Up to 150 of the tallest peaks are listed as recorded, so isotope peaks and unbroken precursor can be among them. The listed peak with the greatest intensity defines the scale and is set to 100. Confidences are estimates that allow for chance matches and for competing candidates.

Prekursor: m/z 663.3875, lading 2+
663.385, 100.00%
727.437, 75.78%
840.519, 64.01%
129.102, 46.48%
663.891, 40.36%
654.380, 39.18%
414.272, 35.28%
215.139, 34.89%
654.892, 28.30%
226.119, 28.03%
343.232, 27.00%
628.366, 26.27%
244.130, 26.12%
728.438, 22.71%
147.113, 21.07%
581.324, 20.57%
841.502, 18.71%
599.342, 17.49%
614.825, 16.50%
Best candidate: EIDKIVVDAPVK (confidence 99%)
Modified residues: none | Calculated mass: 1324.7602 Da | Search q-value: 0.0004 | From protein: DUF1667 domain-containing protein (CPZ25_007865, A0A4V1GLW9) | Location: 83-94 | Organism: Eubacterium maltosivorans | Observed mass: 1324.760 Da
Peaks accounted for: 129.102 is y1-H2O+ | 147.113 is y1+ | 215.139 is a2+ | 244.130 is internal DK | 343.232 is y3+ | 414.272 is y4+ | 581.324 is b5-H2O+ | 599.342 is b5+ | 628.366 is y6+ | 654.380 is prec-H2O++ | 663.385 is prec++ | 663.891 is prec++ isotope | 727.437 is y7+ | 728.438 is y7+ isotope | 840.519 is y8+

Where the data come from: organism=Eubacterium maltosivorans. Eubacterium maltosivorans, a human gut bacterium, was grown on different quaternary amines (carnitine, choline, betaine) and a further condition to identify proteins such as trimethylamine methyltransferases and bacterial microcompartment proteins involved in their degradation. Each condition was done in two biological replicates and analysed by shotgun proteomics. Conditions of this sample: material: cells; medium: basal medium with 2.5 g/L peptone and 2.5 g/L yeast extract; time: late exponential phase. The protein sample was treated with trypsin for digestion. The instrument was Orbitrap Exploris 480, and the fragmentation method was HCD.